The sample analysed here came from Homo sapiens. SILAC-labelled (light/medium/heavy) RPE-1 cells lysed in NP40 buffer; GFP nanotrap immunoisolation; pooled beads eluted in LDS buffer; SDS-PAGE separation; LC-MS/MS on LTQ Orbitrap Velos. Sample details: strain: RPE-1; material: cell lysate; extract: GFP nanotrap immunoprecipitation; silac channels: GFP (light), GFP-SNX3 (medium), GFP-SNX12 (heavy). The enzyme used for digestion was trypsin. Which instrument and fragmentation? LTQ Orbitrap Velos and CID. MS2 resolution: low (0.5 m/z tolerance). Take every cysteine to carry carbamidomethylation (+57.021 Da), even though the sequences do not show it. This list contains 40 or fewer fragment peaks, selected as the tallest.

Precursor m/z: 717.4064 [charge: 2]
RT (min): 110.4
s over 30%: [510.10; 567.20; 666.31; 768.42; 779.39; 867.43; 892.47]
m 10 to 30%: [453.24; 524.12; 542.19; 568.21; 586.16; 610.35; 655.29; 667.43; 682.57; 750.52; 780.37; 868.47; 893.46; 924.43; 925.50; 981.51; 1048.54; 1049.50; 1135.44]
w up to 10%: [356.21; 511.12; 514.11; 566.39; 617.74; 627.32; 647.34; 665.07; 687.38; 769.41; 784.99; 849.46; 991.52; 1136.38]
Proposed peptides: {"GAAWGVLLVGGPGSGK[Label:13C(6)15N(2)]": "firm, 99%"}
Formula: C59[13C]6H104N16[15N]2O18; Theoretical neutral mass: 1432.7918 Da; Mass error: +4.5 ppm; Source protein: Ankyrin repeat domain-containing protein 50 (ANKRD50, Q9ULJ7); Protein positions: 68-83; Species: Homo sapiens; Neutral mass: 1432.798 Da
Assigned peaks:
356.21: y_4
453.24: y_5
510.10: y_6
511.12: y_6 M+1
524.12: b_6-H2O
542.19: b_6
567.20: y_7
568.21: y_7 M+1
617.74: y_13++
627.32: a_7
655.29: b_7
666.31: y_8
667.43: y_8 M+1
768.42: b_8
769.41: b_8 M+1
779.39: y_9
780.37: y_9 M+1
849.46: b_9-H2O
867.43: b_9
868.47: b_9 M+1
892.47: y_10
893.46: y_10 M+1
924.43: b_10
925.50: b_10 M+1
981.51: b_11
991.52: y_11
1048.54: y_12
1049.50: y_12 M+1
1135.44: b_13
1136.38: b_13 M+1